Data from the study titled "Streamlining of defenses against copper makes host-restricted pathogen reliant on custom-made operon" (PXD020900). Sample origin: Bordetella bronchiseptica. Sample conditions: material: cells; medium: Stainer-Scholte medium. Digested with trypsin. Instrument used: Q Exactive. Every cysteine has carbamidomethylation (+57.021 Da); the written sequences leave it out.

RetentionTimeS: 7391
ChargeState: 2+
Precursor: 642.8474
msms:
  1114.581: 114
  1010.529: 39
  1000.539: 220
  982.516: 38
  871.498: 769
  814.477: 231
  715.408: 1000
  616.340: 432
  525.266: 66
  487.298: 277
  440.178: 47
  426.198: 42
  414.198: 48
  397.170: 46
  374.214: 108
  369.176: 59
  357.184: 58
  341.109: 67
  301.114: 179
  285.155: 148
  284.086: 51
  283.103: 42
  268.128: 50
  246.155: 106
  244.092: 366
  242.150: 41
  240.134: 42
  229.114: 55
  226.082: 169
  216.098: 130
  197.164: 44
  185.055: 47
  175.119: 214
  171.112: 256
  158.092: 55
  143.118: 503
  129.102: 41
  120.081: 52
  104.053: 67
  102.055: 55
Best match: GLNEGVVELQAR
Reliability: very strong, 99%
Calculated monoisotopic mass: 1283.6834 Da
Error: -2.4 ppm
Explained intensity: 88%
Bonds covered: 10 of 11
Organism: Bordetella bronchiseptica
Observed mass: 1283.680 Da
Identified fragments: E immonium = 102.055, a2 = 143.118, y1-NH3 = 158.092, b2 = 171.112, y1 = 175.119, NE-CO internal = 216.098, NE-H2O internal = 226.082, LQ internal = 242.150, NE internal = 244.092, y2 = 246.155, b3-NH3 = 268.128, NEG-H2O internal = 283.103, b3 = 285.155, NEG internal = 301.114, y3-NH3 = 357.184, y3 = 374.214, b4-NH3 = 397.170, b4 = 414.198, y4 = 487.298, y5 = 616.340, y6 = 715.408, y7 = 814.477, y8 = 871.498, y9 = 1000.539, y10 = 1114.581